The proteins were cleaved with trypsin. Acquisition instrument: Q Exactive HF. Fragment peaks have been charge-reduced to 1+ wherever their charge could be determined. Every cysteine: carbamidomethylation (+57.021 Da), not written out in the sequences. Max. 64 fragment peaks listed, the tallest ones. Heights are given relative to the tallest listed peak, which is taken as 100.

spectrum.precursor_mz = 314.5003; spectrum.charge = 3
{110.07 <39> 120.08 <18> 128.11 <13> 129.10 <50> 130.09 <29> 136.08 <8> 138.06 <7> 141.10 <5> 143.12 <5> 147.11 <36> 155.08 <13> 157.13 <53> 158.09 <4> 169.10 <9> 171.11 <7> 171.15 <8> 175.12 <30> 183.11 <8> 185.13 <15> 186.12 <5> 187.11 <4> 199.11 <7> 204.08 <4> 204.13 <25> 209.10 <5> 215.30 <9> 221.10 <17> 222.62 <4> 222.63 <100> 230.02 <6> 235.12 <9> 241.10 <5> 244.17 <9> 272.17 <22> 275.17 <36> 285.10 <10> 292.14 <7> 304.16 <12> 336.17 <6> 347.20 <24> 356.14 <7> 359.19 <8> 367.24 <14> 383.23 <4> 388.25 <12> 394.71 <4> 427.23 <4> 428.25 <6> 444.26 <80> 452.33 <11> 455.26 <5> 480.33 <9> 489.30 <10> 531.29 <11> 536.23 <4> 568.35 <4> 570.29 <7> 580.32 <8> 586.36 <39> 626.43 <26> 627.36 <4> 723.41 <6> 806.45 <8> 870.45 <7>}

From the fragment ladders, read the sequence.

The precursor, m/z 314.5003 with charge state 3+, has neutral mass 940.479 Da.

y series read C-terminus first; origin at water plus a proton (19.018):
y1 147.11: +128.09 = K
y2 204.13: +57.02 = G
y3 275.17: +71.04 = A
y4 388.25: +113.08 = L/I
y5 489.30: +101.05 = T
y6 586.36: +97.06 = P
y7 723.41: +137.05 = H
y8 870.45: +147.04 = M(+15.99)
Step from the final y ion to the whole peptide (MH+): 71.04 = A

Match: AM(+15.99)HPTLAGK, calculated mass 940.480 Da. Telling L from I takes more than these masses.

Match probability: 0.99
Fragment matches: {"y1-H2O": 129.10, "Imm-H": 110.07, "y6": 586.36, "y1": 147.11, "y3": 275.17, "y1-NH3": 130.09, "y2": 204.13, "b2-CH4SO": 155.08, "y4": 388.25, "y5": 489.30, "y8-CH4SO": 806.45, "b3-CH4SO": 292.14, "b3": 356.14, "y8": 870.45, "int. HPT": 336.17, "y7": 723.41, "y2-H2O": 186.12, "b5-H2O": 536.23, "y6-H2O": 568.35, "int. PTLA": 383.23, "y2-NH3": 187.11}